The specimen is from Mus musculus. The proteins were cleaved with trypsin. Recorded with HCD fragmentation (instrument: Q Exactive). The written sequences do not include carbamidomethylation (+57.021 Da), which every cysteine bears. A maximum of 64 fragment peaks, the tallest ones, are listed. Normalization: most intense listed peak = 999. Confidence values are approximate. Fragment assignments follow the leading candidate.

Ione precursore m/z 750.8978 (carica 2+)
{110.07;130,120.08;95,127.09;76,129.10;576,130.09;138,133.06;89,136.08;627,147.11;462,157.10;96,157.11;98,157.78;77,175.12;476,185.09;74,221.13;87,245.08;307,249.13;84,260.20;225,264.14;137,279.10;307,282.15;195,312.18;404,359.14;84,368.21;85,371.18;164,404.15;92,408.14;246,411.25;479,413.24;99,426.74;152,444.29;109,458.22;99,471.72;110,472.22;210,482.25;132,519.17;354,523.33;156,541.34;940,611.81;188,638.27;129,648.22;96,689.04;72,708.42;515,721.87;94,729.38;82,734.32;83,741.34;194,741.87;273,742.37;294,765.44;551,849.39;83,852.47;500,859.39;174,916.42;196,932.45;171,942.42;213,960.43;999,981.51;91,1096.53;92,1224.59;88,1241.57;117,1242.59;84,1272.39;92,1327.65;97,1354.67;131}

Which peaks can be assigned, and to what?
- y1-H2O, 129.10
- y1-NH3, 130.09
- Y immonium, 136.08
- y1, 147.11
- y2, 260.20
- int. PPS-H2O, 264.14
- int. PPS, 282.15
- b3, 368.21
- y4, 444.29
- b8-H2O++, 471.72
- y5-H2O, 523.33
- y5, 541.34
- prec-H2O++, 741.87
- prec-NH3++, 742.37
- b7, 859.39
- a8, 932.45
- b8-H2O, 942.42
- b8, 960.43
- b11, 1241.57
- y12-NH3, 1327.65
- b12, 1354.67

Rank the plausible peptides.
RPNPCAYTPPSLK (90%)

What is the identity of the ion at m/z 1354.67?
m/z 1354.67 is b12: the first 12 residues (RPNPCAYTPPSL), charge 1+.

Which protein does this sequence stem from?
Protein phosphatase 1 regulatory subunit 1B (Ppp1r1b, Q60829), residues 68 to 80.

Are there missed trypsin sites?
Zero.